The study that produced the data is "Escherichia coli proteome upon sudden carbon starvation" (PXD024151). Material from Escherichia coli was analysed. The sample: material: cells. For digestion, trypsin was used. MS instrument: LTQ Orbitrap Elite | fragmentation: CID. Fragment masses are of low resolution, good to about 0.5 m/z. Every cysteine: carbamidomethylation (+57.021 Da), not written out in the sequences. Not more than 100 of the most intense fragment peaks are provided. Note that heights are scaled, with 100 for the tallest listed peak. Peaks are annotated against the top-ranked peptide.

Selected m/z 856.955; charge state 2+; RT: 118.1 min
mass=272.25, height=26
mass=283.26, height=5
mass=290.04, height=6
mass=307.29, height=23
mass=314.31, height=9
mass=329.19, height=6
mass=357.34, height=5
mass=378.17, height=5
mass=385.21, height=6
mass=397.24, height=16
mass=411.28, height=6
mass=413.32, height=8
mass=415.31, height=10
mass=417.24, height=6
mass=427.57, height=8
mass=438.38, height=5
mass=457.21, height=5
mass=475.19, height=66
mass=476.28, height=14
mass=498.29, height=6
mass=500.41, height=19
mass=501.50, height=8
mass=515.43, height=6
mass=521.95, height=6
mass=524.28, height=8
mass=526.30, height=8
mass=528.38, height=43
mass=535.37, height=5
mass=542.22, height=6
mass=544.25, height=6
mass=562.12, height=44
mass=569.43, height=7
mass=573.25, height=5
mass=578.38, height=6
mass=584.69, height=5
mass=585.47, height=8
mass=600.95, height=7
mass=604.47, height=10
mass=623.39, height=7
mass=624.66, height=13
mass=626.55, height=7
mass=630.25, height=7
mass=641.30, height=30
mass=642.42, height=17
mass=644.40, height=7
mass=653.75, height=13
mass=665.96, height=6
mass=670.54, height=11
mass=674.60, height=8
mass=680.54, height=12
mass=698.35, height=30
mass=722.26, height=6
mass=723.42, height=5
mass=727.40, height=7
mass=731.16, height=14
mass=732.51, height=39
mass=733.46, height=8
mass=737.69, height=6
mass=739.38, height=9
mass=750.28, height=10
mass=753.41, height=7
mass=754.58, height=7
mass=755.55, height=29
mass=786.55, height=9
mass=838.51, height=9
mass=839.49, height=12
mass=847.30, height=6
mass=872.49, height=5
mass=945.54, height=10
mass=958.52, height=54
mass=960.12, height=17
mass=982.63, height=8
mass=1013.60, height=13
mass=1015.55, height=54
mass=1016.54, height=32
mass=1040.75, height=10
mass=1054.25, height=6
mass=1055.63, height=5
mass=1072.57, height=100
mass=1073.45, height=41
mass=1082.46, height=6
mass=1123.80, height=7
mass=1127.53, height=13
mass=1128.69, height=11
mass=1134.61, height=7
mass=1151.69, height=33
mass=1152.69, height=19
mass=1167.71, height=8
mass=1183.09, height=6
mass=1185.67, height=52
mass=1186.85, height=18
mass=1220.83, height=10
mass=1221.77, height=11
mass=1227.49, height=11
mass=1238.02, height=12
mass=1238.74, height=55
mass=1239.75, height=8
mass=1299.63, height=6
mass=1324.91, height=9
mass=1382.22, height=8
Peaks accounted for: {"307.29": "y2", "378.17": "y3", "397.24": "b4-H2O", "415.31": "b4", "457.21": "y4-H2O", "475.19": "y4", "476.28": "y4 M+1", "500.41": "a5", "528.38": "b5", "544.25": "y5-H2O", "623.39": "b6-H2O", "641.30": "b6", "670.54": "a7", "680.54": "b7-H2O", "698.35": "b7", "732.51": "y7", "733.46": "y7 M+1", "755.55": "b8", "958.52": "y9", "1015.55": "y10", "1016.54": "y10 M+1", "1055.63": "y11-NH3", "1072.57": "y11", "1073.45": "y11 M+1", "1151.69": "b12", "1152.69": "b12 M+1", "1185.67": "y12", "1186.85": "y12 M+1", "1238.74": "b13", "1239.75": "b13 M+1"}
Candidates, best first:
1) DVSLLIGGPEGLSPACK, confident
Theoretical neutral mass: 1711.8815 Da
Share of listed intensity explained: 58%
From protein: Ribosomal RNA large subunit methyltransferase H (rlmH, P0A8J0)
Precursor neutral mass: 1711.895 Da
Stretches of unproven order: D1-L4, P9-E10, G11-L12, C16-K17